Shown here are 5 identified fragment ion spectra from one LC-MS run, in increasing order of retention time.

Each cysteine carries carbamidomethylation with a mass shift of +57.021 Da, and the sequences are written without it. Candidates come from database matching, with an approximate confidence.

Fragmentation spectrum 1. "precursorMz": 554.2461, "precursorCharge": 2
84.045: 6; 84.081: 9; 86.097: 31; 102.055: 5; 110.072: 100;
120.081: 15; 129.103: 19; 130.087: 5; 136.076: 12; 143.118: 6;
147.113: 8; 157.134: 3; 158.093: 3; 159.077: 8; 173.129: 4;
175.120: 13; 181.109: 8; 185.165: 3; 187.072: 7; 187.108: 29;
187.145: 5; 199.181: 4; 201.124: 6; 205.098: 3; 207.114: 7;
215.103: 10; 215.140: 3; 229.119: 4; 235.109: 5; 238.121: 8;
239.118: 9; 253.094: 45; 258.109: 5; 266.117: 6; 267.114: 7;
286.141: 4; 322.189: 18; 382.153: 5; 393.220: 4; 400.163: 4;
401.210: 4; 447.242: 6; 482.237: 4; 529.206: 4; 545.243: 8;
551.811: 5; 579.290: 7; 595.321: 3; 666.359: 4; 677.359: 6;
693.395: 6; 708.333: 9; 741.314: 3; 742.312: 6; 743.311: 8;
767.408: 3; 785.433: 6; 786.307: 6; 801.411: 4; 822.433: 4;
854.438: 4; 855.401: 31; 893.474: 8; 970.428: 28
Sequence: HDFEQEFR (confidence 99%)
Bonds covered: 6 of 7
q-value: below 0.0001
Precursor neutral mass: 1106.478 Da
Fragment assignments:
84.045: 6 = immonium E-H2O; 84.081: 9 = unknown; 86.097: 31 = unknown; 102.055: 5 = immonium E; 110.072: 100 = immonium H;
120.081: 15 = immonium F; 129.103: 19 = unknown; 130.087: 5 = unknown; 136.076: 12 = unknown; 143.118: 6 = unknown;
147.113: 8 = unknown; 157.134: 3 = unknown; 158.093: 3 = y1-NH3; 159.077: 8 = unknown; 173.129: 4 = unknown;
175.120: 13 = y1; 181.109: 8 = unknown; 185.165: 3 = unknown; 187.072: 7 = unknown; 187.108: 29 = unknown;
187.145: 5 = unknown; 199.181: 4 = unknown; 201.124: 6 = unknown; 205.098: 3 = unknown; 207.114: 7 = unknown;
215.103: 10 = unknown; 215.140: 3 = unknown; 229.119: 4 = unknown; 235.109: 5 = unknown; 238.121: 8 = unknown;
239.118: 9 = unknown; 253.094: 45 = b2; 258.109: 5 = internal EQ; 266.117: 6 = unknown; 267.114: 7 = unknown;
286.141: 4 = unknown; 322.189: 18 = y2; 382.153: 5 = b3-H2O; 393.220: 4 = unknown; 400.163: 4 = b3;
401.210: 4 = unknown; 447.242: 6 = unknown; 482.237: 4 = unknown; 529.206: 4 = b4; 545.243: 8 = p-H2O(2+);
551.811: 5 = unknown; 579.290: 7 = y4; 595.321: 3 = unknown; 666.359: 4 = unknown; 677.359: 6 = unknown;
693.395: 6 = unknown; 708.333: 9 = y5; 741.314: 3 = unknown; 742.312: 6 = unknown; 743.311: 8 = unknown;
767.408: 3 = unknown; 785.433: 6 = unknown; 786.307: 6 = b6; 801.411: 4 = unknown; 822.433: 4 = unknown;
854.438: 4 = unknown; 855.401: 31 = y6; 893.474: 8 = unknown; 970.428: 28 = y7
Probable second peptide in the scan: DVAEGFDKVK (2+), giving y1 147.113, b2 215.103, b3 286.141, y6 693.395, y7 822.433, y8 893.474

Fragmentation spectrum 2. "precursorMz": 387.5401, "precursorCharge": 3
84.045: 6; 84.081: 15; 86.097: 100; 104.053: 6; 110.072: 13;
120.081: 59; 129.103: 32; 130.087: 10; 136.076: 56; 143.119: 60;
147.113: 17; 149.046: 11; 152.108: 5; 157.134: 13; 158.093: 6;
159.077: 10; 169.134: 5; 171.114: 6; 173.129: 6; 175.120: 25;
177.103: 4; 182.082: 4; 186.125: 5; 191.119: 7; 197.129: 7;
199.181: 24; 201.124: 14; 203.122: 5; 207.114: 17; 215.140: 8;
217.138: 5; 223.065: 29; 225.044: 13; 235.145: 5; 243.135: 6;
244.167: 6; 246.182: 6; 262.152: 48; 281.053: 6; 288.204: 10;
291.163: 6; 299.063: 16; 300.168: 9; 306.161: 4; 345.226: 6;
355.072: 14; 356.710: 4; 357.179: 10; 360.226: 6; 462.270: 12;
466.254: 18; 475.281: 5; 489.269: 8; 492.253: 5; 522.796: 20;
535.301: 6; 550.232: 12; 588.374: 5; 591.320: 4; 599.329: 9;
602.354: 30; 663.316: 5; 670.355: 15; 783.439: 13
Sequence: AYVDIHTSVR (confidence 90%)
Bonds covered: 4 of 9
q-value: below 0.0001
Precursor neutral mass: 1159.598 Da
Fragment assignments:
84.045: 6 = unknown; 84.081: 15 = unknown; 86.097: 100 = immonium L/I; 104.053: 6 = unknown; 110.072: 13 = immonium H;
120.081: 59 = unknown; 129.103: 32 = unknown; 130.087: 10 = unknown; 136.076: 56 = immonium Y; 143.119: 60 = unknown;
147.113: 17 = unknown; 149.046: 11 = unknown; 152.108: 5 = unknown; 157.134: 13 = unknown; 158.093: 6 = y1-NH3;
159.077: 10 = unknown; 169.134: 5 = unknown; 171.114: 6 = unknown; 173.129: 6 = unknown; 175.120: 25 = y1;
177.103: 4 = unknown; 182.082: 4 = unknown; 186.125: 5 = unknown; 191.119: 7 = unknown; 197.129: 7 = unknown;
199.181: 24 = unknown; 201.124: 14 = unknown; 203.122: 5 = unknown; 207.114: 17 = a2; 215.140: 8 = unknown;
217.138: 5 = unknown; 223.065: 29 = unknown; 225.044: 13 = unknown; 235.145: 5 = unknown; 243.135: 6 = unknown;
244.167: 6 = unknown; 246.182: 6 = unknown; 262.152: 48 = unknown; 281.053: 6 = unknown; 288.204: 10 = unknown;
291.163: 6 = y5-H2O(2+); 299.063: 16 = unknown; 300.168: 9 = y5(2+); 306.161: 4 = unknown; 345.226: 6 = unknown;
355.072: 14 = unknown; 356.710: 4 = y6(2+); 357.179: 10 = unknown; 360.226: 6 = unknown; 462.270: 12 = y4;
466.254: 18 = unknown; 475.281: 5 = unknown; 489.269: 8 = unknown; 492.253: 5 = unknown; 522.796: 20 = unknown;
535.301: 6 = unknown; 550.232: 12 = unknown; 588.374: 5 = unknown; 591.320: 4 = unknown; 599.329: 9 = y5;
602.354: 30 = unknown; 663.316: 5 = unknown; 670.355: 15 = unknown; 783.439: 13 = unknown

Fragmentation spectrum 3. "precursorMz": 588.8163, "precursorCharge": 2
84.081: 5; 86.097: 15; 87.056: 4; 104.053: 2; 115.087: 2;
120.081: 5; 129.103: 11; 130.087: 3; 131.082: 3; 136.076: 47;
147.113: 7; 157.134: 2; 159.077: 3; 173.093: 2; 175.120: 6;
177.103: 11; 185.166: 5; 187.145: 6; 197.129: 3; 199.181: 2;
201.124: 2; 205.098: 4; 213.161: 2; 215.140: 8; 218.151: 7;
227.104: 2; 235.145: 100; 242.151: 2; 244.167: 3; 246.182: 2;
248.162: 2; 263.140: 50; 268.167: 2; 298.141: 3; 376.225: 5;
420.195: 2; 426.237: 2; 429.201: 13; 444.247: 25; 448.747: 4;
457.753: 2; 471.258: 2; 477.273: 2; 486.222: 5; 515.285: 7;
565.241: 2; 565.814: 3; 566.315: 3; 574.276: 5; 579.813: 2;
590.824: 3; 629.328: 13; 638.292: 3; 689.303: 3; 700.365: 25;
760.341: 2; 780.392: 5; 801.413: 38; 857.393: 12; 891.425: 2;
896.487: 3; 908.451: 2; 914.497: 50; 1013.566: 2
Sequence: YVLTANAPEAK (confidence 99%)
Bonds covered: 9 of 10
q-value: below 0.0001
Precursor neutral mass: 1175.618 Da
Fragment assignments:
84.081: 5 = immonium K-NH3; 86.097: 15 = immonium L/I; 87.056: 4 = immonium N; 104.053: 2 = unknown; 115.087: 2 = unknown;
120.081: 5 = unknown; 129.103: 11 = y1-H2O; 130.087: 3 = y1-NH3; 131.082: 3 = unknown; 136.076: 47 = immonium Y;
147.113: 7 = y1; 157.134: 2 = unknown; 159.077: 3 = unknown; 173.093: 2 = internal TA; 175.120: 6 = unknown;
177.103: 11 = unknown; 185.166: 5 = internal VL-CO; 187.145: 6 = internal LT-CO; 197.129: 3 = internal LT-H2O; 199.181: 2 = unknown;
201.124: 2 = y2-NH3; 205.098: 4 = unknown; 213.161: 2 = internal VL; 215.140: 8 = internal LT; 218.151: 7 = y2;
227.104: 2 = internal PE; 235.145: 100 = a2; 242.151: 2 = unknown; 244.167: 3 = unknown; 246.182: 2 = unknown;
248.162: 2 = unknown; 263.140: 50 = b2; 268.167: 2 = unknown; 298.141: 3 = internal APE; 376.225: 5 = b3;
420.195: 2 = unknown; 426.237: 2 = y4-H2O; 429.201: 13 = unknown; 444.247: 25 = y4; 448.747: 4 = y9-H2O(2+);
457.753: 2 = y9(2+); 471.258: 2 = unknown; 477.273: 2 = b4; 486.222: 5 = unknown; 515.285: 7 = y5;
565.241: 2 = unknown; 565.814: 3 = unknown; 566.315: 3 = unknown; 574.276: 5 = unknown; 579.813: 2 = p-H2O(2+);
590.824: 3 = unknown; 629.328: 13 = y6; 638.292: 3 = unknown; 689.303: 3 = unknown; 700.365: 25 = y7;
760.341: 2 = unknown; 780.392: 5 = unknown; 801.413: 38 = y8; 857.393: 12 = unknown; 891.425: 2 = unknown;
896.487: 3 = y9-H2O; 908.451: 2 = unknown; 914.497: 50 = y9; 1013.566: 2 = y10
Probable second peptide in the scan: GFNPADHFDR (2+), giving y1 175.120, b2 205.098, y4 574.276, y5 689.303, y6 760.341, y7 857.393

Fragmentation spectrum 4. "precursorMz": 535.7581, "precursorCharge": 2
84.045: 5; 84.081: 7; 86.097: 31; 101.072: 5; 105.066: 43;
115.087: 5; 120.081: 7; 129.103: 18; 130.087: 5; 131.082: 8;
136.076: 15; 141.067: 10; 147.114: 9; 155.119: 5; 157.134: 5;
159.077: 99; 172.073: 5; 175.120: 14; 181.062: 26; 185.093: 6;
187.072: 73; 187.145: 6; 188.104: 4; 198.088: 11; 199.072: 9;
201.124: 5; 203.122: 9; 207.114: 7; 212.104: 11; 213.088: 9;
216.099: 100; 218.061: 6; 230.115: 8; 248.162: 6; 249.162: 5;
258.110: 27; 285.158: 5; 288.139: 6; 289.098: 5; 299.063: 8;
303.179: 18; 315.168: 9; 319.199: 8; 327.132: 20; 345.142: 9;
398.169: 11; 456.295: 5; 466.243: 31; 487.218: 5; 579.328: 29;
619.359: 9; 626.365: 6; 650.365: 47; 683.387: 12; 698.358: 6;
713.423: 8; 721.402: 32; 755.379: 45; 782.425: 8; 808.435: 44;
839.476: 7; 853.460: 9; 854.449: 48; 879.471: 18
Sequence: GCAYYAPIR (confidence 90%)
Bonds covered: 5 of 8
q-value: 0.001
Precursor neutral mass: 1069.502 Da
Fragment assignments:
84.045: 5 = unknown; 84.081: 7 = unknown; 86.097: 31 = immonium L/I; 101.072: 5 = unknown; 105.066: 43 = unknown;
115.087: 5 = unknown; 120.081: 7 = unknown; 129.103: 18 = unknown; 130.087: 5 = unknown; 131.082: 8 = unknown;
136.076: 15 = immonium Y; 141.067: 10 = unknown; 147.114: 9 = unknown; 155.119: 5 = unknown; 157.134: 5 = unknown;
159.077: 99 = unknown; 172.073: 5 = unknown; 175.120: 14 = y1; 181.062: 26 = unknown; 185.093: 6 = unknown;
187.072: 73 = unknown; 187.145: 6 = unknown; 188.104: 4 = unknown; 198.088: 11 = unknown; 199.072: 9 = unknown;
201.124: 5 = unknown; 203.122: 9 = unknown; 207.114: 7 = unknown; 212.104: 11 = unknown; 213.088: 9 = unknown;
216.099: 100 = unknown; 218.061: 6 = b2; 230.115: 8 = unknown; 248.162: 6 = unknown; 249.162: 5 = unknown;
258.110: 27 = unknown; 285.158: 5 = unknown; 288.139: 6 = unknown; 289.098: 5 = b3; 299.063: 8 = unknown;
303.179: 18 = unknown; 315.168: 9 = unknown; 319.199: 8 = unknown; 327.132: 20 = unknown; 345.142: 9 = unknown;
398.169: 11 = unknown; 456.295: 5 = y4; 466.243: 31 = unknown; 487.218: 5 = unknown; 579.328: 29 = unknown;
619.359: 9 = y5; 626.365: 6 = unknown; 650.365: 47 = unknown; 683.387: 12 = unknown; 698.358: 6 = unknown;
713.423: 8 = unknown; 721.402: 32 = unknown; 755.379: 45 = unknown; 782.425: 8 = y6; 808.435: 44 = unknown;
839.476: 7 = unknown; 853.460: 9 = y7; 854.449: 48 = unknown; 879.471: 18 = unknown
Probable second peptide in the scan: SQVGTMFATK (2+), giving y1 147.114, b2 216.099, y2 248.162, b3 315.168, y3 319.199, y6 698.358, y7 755.379, y8 854.449

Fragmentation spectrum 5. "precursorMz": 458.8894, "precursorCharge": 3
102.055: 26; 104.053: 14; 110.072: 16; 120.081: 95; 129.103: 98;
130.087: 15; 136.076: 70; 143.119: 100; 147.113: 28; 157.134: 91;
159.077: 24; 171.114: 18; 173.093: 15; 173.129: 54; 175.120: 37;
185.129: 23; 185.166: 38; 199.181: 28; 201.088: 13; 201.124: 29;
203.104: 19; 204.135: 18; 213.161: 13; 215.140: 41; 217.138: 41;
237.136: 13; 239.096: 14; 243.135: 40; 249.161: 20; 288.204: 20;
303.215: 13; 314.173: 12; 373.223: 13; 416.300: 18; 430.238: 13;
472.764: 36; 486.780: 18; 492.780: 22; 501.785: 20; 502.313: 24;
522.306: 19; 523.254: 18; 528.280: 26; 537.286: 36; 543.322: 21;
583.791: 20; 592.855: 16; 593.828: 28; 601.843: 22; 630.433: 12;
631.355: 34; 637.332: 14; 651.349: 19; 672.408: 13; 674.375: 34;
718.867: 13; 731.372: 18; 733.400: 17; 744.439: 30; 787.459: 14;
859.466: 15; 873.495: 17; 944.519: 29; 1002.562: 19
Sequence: TEVHEVEEAFGK (confidence 90%)
Bonds covered: 3 of 11
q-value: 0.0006
Precursor neutral mass: 1373.646 Da
Fragment assignments:
102.055: 26 = immonium E; 104.053: 14 = unknown; 110.072: 16 = immonium H; 120.081: 95 = immonium F; 129.103: 98 = y1-H2O;
130.087: 15 = y1-NH3; 136.076: 70 = unknown; 143.119: 100 = unknown; 147.113: 28 = y1; 157.134: 91 = unknown;
159.077: 24 = unknown; 171.114: 18 = unknown; 173.093: 15 = unknown; 173.129: 54 = unknown; 175.120: 37 = unknown;
185.129: 23 = unknown; 185.166: 38 = unknown; 199.181: 28 = unknown; 201.088: 13 = unknown; 201.124: 29 = unknown;
203.104: 19 = a2; 204.135: 18 = y2; 213.161: 13 = unknown; 215.140: 41 = unknown; 217.138: 41 = unknown;
237.136: 13 = unknown; 239.096: 14 = unknown; 243.135: 40 = unknown; 249.161: 20 = unknown; 288.204: 20 = unknown;
303.215: 13 = unknown; 314.173: 12 = unknown; 373.223: 13 = unknown; 416.300: 18 = unknown; 430.238: 13 = unknown;
472.764: 36 = unknown; 486.780: 18 = unknown; 492.780: 22 = unknown; 501.785: 20 = unknown; 502.313: 24 = unknown;
522.306: 19 = unknown; 523.254: 18 = y9(2+); 528.280: 26 = unknown; 537.286: 36 = unknown; 543.322: 21 = unknown;
583.791: 20 = unknown; 592.855: 16 = unknown; 593.828: 28 = unknown; 601.843: 22 = unknown; 630.433: 12 = unknown;
631.355: 34 = unknown; 637.332: 14 = unknown; 651.349: 19 = unknown; 672.408: 13 = unknown; 674.375: 34 = unknown;
718.867: 13 = unknown; 731.372: 18 = unknown; 733.400: 17 = unknown; 744.439: 30 = unknown; 787.459: 14 = unknown;
859.466: 15 = unknown; 873.495: 17 = unknown; 944.519: 29 = unknown; 1002.562: 19 = unknown
Probable second peptide in the scan: ALIEAELEAQKR (3+), giving y1 175.120, b2 185.129, y2 303.215, y4 502.313, y5 631.355, y6 744.439, y8 944.519

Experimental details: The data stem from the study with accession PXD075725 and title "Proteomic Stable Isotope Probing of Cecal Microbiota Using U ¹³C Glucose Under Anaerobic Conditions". Sample conditions: organism: mouse cecal microbiota; treatment: 100% U-13C glucose labelling; medium: deoxygenated M9 medium with 0.3 g/L sodium thioglycolate; setting: anaerobic incubation. Proteins were cut into peptides with trypsin. The measurements used Orbitrap Fusion Lumos as the mass spectrometer and HCD for fragmentation.